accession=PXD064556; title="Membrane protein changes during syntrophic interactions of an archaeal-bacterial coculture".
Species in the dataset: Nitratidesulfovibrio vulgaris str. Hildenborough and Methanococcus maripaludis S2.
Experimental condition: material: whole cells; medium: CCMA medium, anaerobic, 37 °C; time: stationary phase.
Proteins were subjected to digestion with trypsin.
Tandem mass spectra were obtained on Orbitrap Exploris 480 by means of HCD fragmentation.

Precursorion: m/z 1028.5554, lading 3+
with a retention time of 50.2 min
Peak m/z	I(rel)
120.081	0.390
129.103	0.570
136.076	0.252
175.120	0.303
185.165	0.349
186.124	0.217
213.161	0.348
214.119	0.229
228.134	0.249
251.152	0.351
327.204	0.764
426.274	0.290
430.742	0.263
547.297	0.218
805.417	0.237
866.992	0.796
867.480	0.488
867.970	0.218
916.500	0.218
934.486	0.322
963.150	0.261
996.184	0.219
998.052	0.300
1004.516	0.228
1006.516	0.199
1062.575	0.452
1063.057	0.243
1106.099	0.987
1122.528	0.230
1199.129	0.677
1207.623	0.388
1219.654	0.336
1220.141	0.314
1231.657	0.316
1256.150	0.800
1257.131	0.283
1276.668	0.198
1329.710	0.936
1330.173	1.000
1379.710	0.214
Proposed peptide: VLNVFNWSEYVPQTVLDRFTKETGIK [0.90]
Mods: none
Theoretical neutral mass: 3082.6128 Da
Cleavages seen: 9 of 25
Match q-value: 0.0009
Protein: Polyamine ABC transporter, periplasmic polyamine-binding protein (DVU_0095, Q72FW8)
Species: Nitratidesulfovibrio vulgaris
Order not fixed by the main ion series: V1-L2, Y10-V11, P12-K26
Ions assigned: y15(2+) = 866.992, y17(2+) = 998.052, y18(2+) = 1062.575, y19(2+) = 1106.099, y20(2+) = 1199.129, y21(2+) = 1256.150, b2 = 213.161, b3 = 327.204, b4 = 426.274, y1-18 = 129.103, a2 = 185.165, internal NV-28 = 186.124, internal NV = 214.119, internal LN = 228.134, Imm-F = 120.081, Imm-Y = 136.076